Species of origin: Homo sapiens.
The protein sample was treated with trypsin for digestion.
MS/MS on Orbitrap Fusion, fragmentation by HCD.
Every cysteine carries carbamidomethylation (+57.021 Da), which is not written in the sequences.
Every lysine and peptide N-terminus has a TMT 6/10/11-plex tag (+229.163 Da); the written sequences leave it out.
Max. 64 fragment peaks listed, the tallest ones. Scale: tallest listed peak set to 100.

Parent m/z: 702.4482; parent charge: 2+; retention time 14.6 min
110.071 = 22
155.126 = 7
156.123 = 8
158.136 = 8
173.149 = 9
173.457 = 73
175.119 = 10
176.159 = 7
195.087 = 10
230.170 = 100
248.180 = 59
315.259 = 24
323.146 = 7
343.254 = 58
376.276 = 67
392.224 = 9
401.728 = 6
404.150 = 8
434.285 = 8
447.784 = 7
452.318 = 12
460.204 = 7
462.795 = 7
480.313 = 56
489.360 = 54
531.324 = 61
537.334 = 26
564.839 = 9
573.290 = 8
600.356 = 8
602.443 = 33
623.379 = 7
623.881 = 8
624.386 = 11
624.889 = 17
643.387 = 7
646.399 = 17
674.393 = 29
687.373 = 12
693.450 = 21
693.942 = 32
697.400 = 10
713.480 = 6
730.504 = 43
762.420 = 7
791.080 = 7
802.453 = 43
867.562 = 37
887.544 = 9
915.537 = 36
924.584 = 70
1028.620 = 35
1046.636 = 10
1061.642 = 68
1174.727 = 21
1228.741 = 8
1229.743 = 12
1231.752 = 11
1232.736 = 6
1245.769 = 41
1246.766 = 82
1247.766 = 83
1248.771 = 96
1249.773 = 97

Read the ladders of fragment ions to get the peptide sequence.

From precursor m/z 702.4482 and charge 2+, the neutral mass comes to 1402.882 Da.

y series | from C-terminus | start H2O + H+ (19.018):
y1 376.276: +357.258 = K(+229.16)
y2 489.360: +113.084 = L/I
y3 602.443: +113.083 = L/I
y4 730.504: +128.061 = Q
y5 867.562: +137.058 = H
y6 924.584: +57.022 = G
y7 1061.642: +137.058 = H
Between the last y ion and the whole peptide (MH+): 342.25 = L/I with the terminal +229.16

Here is the b series, read from the N-terminus and starting from a proton (1.007):
b1 343.254: +342.247 = L/I with the terminal +229.16
b2 480.313: +137.059 = H
b3 537.334: +57.021 = G
b4 674.393: +137.059 = H
b5 802.453: +128.060 = Q
b6 915.537: +113.084 = L/I
b7 1028.620: +113.083 = L/I
Taking water and the last b ion from MH+ leaves 357.26 = K(+229.16)

The matched peptide reads LHGHQILK and has a calculated mass of 1402.881 Da. The steps do not tell L from I, so the letters chosen there are not shown by the ladders.

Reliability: 99%
Fragment matches: 110.071 = imm(H); 195.087 = int HG; 230.170 = cleaved tag; 315.259 = a1; 323.146 = int GHQ; 343.254 = b1; 376.276 = y1; 401.728 = b5^2; 434.285 = y5^2; 452.318 = a2; 460.204 = int HGHQ; 462.795 = y6^2; 480.313 = b2; 489.360 = y2; 531.324 = y7^2; 537.334 = b3; 602.443 = y3; 646.399 = a4; 674.393 = b4; 713.480 = y4-17; 730.504 = y4; 802.453 = b5; 867.562 = y5; 887.544 = a6; 915.537 = b6; 924.584 = y6; 1028.620 = b7; 1061.642 = y7